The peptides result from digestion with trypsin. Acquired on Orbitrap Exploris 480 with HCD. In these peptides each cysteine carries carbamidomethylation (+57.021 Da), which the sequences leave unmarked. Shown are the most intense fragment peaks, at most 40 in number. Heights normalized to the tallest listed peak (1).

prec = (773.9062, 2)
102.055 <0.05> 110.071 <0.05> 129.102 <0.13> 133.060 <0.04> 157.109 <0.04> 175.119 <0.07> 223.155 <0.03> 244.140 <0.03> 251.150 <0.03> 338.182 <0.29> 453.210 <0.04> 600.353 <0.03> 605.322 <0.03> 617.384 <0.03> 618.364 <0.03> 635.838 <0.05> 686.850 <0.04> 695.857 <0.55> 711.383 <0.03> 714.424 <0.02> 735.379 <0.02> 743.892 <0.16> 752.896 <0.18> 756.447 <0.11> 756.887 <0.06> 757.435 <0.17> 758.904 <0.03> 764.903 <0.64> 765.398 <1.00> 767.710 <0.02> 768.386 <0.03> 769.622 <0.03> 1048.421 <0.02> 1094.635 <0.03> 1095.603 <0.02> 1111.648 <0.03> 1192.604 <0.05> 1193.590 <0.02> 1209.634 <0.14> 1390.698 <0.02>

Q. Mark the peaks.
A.
y1	175.119
y2	338.182
y3	453.210
y11	1390.698
y11^2	695.857
b2	244.140
b6	711.383
b10	1209.634
b10^2	605.322
b11^2	686.850
y1-H2O	157.109
b10-NH3	1192.604
prec-H2O^2	764.903
prec-NH3^2	765.398
imm. E	102.055

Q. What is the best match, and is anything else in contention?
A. RSPQLENLRDYR (confident, 99%)

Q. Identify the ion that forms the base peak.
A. mz=765.398; ion=prec-NH3^2; description=the whole peptide after loss of ammonia

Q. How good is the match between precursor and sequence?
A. The error is -2.2 ppm relative to the theoretical m/z of 773.9079.

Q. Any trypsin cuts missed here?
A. 2, namely after R1 and R9.